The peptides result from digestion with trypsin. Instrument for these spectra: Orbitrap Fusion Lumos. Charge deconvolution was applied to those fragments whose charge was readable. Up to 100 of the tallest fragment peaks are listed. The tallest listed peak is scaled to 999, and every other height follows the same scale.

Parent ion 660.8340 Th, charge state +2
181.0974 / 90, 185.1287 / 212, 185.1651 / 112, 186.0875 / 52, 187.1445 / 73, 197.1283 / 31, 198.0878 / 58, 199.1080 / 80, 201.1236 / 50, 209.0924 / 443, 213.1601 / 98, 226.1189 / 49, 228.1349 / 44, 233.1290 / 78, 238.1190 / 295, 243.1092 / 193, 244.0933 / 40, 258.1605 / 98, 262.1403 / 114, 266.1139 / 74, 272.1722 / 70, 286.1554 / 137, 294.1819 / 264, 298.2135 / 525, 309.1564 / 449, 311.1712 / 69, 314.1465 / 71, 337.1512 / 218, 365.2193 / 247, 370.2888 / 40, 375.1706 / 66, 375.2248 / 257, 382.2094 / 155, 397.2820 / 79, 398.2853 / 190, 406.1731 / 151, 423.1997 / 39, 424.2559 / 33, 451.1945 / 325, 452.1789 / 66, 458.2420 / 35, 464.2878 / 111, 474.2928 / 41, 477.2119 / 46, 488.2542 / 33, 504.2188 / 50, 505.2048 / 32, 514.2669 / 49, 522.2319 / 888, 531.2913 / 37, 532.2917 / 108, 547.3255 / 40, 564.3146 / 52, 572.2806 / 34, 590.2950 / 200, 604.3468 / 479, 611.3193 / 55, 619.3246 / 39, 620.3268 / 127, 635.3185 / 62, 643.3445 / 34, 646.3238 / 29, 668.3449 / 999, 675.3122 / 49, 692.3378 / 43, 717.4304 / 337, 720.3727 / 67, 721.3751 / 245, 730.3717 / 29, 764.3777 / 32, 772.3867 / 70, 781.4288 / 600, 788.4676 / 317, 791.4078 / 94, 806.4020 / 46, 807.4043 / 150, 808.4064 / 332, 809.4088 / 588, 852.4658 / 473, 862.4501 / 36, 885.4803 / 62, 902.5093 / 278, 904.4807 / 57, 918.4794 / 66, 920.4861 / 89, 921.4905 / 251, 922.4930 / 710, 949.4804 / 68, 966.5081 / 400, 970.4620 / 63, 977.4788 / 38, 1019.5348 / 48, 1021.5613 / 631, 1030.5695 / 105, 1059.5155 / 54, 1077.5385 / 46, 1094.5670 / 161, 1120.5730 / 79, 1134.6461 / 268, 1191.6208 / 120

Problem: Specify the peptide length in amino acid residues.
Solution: The peptide has 13 residues.

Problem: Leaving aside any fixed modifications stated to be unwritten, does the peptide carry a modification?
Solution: Yes, record oxidation on M9.

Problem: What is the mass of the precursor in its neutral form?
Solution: The value is 1319.653 Da, the product of (m/z − 1.00728) and 2.

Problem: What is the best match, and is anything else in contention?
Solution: EPGANAIGM(ox)VAFK - 0.99

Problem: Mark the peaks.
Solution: y6 = 668.3449; b6-H2O = 522.2319; y7 = 781.4288; y6-CH4SO = 604.3468; y8 = 852.4658; b2-H2O = 209.0924; y9 = 966.5081; y7-CH4SO = 717.4304; b5-H2O = 451.1945; y8-CH4SO = 788.4676; y9-CH4SO = 902.5093; y2 = 294.1819; y3 = 365.2193; b4-H2O = 337.1512; internal GAN = 243.1092; y11 = 1094.5670; y12 = 1191.6208; y4 = 464.2878; y11-CH4SO = 1030.5695; a2 = 199.1080; b3-H2O = 266.1139; internal GANA = 314.1465; y9-NH3 = 949.4804; internal GM(ox)VA = 375.1706; b5-NH3 = 452.1789; b7-H2O = 635.3185; y5 = 611.3193; internal PGA = 226.1189; y11-NH3 = 1077.5385; b8-H2O = 692.3378; y5-CH4SO = 547.3255

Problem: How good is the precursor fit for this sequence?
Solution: The deviation from the calculated m/z of 660.8345 is -0.7 ppm.

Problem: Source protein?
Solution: Acetyl-CoA carboxylase (ACC1, Q00955), residues 1556 to 1568.

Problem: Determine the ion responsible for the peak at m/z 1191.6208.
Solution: You are looking at y12 at m/z 1191.6208, which corresponds to the last 12 residues (PGANAIGMVAFK), charge 1+.

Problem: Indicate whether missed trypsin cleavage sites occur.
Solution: Zero.